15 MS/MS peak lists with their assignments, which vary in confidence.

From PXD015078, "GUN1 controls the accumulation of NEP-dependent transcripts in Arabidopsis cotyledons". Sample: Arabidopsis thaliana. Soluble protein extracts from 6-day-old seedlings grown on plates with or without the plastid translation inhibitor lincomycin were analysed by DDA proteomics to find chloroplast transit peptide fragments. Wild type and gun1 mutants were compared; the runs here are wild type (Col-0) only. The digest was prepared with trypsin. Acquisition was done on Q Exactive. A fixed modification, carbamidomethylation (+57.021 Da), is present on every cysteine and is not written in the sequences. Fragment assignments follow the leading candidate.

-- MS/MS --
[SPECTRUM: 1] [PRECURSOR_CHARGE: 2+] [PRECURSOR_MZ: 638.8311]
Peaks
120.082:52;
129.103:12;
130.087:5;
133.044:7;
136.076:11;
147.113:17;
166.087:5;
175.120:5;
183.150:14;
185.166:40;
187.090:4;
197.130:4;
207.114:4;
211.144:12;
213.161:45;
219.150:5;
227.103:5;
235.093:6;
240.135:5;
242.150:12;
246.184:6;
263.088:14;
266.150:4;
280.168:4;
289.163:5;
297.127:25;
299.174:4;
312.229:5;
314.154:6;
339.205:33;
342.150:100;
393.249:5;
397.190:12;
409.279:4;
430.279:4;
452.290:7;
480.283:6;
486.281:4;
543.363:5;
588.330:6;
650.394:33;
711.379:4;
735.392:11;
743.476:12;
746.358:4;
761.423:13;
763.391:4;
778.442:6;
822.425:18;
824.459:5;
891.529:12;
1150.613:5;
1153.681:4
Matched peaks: none made
Best candidate: none found

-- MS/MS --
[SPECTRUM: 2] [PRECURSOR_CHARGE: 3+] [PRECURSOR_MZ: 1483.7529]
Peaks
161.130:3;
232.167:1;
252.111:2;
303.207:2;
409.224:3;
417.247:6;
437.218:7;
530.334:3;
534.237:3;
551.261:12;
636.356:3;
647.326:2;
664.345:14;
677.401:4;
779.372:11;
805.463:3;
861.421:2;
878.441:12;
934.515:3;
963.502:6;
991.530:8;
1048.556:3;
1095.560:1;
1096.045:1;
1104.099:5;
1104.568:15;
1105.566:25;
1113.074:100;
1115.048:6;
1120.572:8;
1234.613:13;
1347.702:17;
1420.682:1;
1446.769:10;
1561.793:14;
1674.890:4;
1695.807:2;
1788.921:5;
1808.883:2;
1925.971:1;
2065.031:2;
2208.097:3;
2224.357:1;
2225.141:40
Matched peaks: none made
Best candidate: unidentified

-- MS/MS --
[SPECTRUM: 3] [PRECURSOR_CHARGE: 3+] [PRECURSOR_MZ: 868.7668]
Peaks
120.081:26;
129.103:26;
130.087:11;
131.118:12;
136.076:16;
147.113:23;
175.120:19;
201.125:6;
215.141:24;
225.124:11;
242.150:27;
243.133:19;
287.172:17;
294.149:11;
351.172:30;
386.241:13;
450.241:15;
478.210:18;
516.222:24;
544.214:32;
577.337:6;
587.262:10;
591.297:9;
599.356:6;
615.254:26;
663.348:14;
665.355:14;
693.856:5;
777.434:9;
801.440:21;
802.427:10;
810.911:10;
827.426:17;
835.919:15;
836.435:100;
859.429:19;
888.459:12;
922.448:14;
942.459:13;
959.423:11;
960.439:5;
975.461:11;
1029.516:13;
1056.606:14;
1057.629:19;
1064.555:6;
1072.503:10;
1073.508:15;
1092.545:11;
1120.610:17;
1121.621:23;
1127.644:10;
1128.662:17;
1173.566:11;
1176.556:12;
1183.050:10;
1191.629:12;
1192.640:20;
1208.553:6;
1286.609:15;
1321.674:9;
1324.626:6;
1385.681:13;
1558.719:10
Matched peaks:
- 147.11: y1 +K
- 577.34: y5
- 777.43: y7 +TV
- 1324.63: y12
- 1558.72: y14 +SF
- 242.15: b2 +LQ
- 129.10: y1-H2O
- 130.09: y1-NH3
- 1173.57: y21-NH3^2
- 225.12: b2-NH3
- 1029.52: b9-NH3
- 120.08: imm(F)
- 136.08: imm(Y)
Best candidate: LQYSVVEVQSFSEDESTVTSNKK (very likely)
PTMs: none | Backbone bonds with an ion: 6 of 22

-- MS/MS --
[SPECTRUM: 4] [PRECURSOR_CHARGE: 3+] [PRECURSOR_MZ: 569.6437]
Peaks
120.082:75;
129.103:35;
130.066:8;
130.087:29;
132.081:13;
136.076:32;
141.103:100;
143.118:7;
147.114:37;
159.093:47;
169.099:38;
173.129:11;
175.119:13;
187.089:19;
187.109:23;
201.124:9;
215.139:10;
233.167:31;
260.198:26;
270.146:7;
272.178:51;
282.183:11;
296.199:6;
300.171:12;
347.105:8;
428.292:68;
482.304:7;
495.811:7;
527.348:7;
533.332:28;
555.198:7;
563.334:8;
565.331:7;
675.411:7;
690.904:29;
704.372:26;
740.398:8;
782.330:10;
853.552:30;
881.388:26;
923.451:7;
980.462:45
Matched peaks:
- 147.11: y1 +K
- 260.20: y2 +I
- 428.29: y4 +PA
- 527.35: y5 +V
- 853.55: y9
- 495.81: y10^2 +H
- 704.37: y14^2
- 300.17: b2 +LW
- 129.10: y1-H2O
- 130.09: y1-NH3
- 272.18: a2
- 282.18: int PAI
- 296.20: int VVP
- 347.11: int CAD
- 159.09: imm(W)
Best candidate: LWCADAHGGLVVPAIK (very likely)
PTMs: only the fixed ones | Backbone bonds with an ion: 7 of 15

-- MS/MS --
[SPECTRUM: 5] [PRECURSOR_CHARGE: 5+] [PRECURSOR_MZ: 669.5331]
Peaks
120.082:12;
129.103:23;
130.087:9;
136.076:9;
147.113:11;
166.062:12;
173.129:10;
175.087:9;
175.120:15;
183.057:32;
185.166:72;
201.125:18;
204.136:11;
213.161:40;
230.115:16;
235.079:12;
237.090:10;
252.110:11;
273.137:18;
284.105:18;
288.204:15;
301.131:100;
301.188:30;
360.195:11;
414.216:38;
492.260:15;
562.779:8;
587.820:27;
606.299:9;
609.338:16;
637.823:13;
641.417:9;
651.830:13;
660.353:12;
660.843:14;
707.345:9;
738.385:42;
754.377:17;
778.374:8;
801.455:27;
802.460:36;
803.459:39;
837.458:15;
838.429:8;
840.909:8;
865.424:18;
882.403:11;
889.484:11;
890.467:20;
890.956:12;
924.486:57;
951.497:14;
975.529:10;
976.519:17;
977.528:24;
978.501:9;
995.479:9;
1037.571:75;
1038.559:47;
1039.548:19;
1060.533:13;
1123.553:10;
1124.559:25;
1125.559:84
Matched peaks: none made
Best candidate: unassigned

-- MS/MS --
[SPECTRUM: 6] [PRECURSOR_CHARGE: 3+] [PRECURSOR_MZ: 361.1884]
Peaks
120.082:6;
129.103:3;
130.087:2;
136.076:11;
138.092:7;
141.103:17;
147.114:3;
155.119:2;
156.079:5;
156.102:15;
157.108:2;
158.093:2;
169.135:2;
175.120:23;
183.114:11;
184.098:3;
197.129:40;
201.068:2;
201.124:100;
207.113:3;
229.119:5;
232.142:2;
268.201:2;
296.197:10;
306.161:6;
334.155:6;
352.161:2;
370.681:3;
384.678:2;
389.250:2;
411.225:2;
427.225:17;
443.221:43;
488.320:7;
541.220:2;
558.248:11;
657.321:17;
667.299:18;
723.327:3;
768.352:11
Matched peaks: none made
Best candidate: unidentified

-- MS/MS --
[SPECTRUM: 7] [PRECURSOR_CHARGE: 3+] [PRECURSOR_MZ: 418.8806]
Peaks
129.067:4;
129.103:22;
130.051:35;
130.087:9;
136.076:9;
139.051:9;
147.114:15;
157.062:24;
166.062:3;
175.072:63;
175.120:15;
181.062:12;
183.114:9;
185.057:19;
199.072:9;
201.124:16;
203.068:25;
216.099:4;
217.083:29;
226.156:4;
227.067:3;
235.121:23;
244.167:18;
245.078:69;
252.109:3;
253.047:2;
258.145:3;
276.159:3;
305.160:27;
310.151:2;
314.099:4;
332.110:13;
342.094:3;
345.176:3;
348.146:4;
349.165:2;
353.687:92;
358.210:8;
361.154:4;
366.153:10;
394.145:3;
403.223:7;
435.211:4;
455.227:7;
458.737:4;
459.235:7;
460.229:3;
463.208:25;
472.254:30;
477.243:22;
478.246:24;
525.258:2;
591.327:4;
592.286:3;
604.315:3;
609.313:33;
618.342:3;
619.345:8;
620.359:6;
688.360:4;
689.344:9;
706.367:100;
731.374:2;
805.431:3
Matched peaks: none made
Best candidate: none found

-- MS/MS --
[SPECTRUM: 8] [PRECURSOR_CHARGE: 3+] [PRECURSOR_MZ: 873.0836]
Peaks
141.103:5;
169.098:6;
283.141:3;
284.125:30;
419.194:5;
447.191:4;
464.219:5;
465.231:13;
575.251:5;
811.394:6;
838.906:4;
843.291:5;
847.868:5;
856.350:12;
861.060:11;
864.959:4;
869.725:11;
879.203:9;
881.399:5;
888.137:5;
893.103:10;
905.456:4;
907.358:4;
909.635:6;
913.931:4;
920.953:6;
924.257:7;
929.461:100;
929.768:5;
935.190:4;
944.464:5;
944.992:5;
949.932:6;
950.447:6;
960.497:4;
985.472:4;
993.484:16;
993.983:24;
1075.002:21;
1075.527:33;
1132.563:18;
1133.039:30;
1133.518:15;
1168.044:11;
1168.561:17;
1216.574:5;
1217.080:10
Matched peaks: none made
Best candidate: not identified

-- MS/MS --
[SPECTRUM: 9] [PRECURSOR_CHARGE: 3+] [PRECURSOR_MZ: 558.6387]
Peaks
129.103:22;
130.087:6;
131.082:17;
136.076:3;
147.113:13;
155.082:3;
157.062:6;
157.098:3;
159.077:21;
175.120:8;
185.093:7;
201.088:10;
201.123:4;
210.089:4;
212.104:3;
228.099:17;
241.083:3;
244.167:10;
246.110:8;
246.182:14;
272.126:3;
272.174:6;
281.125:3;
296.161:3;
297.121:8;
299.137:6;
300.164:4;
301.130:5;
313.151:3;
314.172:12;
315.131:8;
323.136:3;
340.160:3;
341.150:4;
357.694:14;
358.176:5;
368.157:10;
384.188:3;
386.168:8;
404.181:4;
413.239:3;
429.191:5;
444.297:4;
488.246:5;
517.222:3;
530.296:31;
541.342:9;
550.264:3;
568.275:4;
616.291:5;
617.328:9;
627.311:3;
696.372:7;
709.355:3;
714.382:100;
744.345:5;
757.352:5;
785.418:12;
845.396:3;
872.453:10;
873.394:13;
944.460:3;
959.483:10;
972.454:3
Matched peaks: none made
Best candidate: not identified

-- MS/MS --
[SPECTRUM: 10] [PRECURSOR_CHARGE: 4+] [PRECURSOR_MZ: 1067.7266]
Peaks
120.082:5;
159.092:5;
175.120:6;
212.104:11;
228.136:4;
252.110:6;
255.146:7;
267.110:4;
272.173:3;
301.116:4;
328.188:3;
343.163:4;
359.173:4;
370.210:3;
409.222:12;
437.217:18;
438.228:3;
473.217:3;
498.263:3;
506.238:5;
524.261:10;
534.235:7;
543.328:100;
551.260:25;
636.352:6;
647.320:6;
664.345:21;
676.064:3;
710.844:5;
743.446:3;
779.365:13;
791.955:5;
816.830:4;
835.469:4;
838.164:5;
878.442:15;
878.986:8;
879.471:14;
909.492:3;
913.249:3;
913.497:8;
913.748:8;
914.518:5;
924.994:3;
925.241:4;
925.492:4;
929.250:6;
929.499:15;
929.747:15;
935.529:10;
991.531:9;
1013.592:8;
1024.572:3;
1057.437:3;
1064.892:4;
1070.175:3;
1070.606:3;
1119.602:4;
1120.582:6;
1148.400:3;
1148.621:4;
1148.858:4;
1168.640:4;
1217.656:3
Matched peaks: none made
Best candidate: unknown

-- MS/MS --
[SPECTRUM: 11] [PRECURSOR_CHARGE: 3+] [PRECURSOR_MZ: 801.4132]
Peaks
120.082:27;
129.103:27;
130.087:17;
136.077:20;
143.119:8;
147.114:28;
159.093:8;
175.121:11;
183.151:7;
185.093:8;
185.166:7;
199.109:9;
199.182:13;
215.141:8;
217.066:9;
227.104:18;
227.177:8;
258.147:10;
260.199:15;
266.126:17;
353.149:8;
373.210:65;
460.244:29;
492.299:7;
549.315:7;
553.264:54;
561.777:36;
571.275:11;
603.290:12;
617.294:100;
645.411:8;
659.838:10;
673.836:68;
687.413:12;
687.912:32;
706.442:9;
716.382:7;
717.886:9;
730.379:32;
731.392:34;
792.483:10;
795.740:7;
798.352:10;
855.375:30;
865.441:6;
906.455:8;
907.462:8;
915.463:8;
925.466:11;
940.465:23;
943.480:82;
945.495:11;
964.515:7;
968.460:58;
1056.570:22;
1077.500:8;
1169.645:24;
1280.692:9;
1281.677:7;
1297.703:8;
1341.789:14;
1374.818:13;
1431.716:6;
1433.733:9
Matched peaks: none made
Best candidate: not identified

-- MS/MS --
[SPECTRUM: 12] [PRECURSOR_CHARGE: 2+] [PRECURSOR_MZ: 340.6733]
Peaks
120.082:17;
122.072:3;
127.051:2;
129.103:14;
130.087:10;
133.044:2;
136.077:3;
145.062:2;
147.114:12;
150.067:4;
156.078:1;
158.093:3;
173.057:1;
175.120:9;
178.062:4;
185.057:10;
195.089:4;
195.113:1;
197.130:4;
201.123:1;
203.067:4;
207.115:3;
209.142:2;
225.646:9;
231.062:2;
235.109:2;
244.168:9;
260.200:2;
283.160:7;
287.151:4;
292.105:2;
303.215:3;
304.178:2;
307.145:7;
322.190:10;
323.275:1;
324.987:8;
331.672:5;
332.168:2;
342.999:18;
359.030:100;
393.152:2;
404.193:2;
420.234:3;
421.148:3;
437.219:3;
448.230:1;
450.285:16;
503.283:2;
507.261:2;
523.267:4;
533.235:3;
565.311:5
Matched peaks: none made
Best candidate: not identified

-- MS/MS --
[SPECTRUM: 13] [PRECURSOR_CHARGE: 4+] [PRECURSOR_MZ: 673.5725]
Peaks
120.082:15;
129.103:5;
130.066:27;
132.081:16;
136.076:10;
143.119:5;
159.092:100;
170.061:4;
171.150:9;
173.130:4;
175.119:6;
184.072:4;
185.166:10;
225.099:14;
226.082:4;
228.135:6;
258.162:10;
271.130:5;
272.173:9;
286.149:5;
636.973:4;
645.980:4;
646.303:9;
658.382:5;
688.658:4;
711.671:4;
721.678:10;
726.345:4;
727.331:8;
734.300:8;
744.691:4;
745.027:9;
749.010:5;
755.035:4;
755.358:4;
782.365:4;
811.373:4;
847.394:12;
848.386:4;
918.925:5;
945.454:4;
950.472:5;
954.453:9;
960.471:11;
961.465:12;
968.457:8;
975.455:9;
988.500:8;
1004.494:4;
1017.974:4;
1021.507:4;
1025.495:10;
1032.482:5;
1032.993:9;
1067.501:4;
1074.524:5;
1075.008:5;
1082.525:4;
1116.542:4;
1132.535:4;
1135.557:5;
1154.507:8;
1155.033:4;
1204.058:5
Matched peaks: none made
Best candidate: unassigned

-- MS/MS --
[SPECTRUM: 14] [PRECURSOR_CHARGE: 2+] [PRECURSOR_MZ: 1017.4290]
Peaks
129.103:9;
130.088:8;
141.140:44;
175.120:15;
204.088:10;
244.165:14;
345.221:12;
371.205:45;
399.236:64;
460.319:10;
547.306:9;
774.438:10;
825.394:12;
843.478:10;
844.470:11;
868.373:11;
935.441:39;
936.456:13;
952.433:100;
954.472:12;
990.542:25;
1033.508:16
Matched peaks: none made
Best candidate: unidentified

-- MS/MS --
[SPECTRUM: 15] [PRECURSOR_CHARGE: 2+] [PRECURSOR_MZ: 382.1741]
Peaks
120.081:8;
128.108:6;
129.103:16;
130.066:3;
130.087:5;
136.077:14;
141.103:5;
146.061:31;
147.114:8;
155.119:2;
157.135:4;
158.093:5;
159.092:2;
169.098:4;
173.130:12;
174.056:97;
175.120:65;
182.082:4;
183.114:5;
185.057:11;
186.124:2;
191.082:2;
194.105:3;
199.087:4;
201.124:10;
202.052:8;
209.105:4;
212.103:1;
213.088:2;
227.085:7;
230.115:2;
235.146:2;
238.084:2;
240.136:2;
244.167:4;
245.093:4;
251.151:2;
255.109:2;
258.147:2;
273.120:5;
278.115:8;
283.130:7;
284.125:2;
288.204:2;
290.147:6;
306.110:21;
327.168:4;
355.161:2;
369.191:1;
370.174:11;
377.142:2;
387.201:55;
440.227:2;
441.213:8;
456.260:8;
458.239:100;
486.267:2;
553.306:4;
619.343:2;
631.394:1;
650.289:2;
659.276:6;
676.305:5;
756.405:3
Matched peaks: none made
Best candidate: unidentified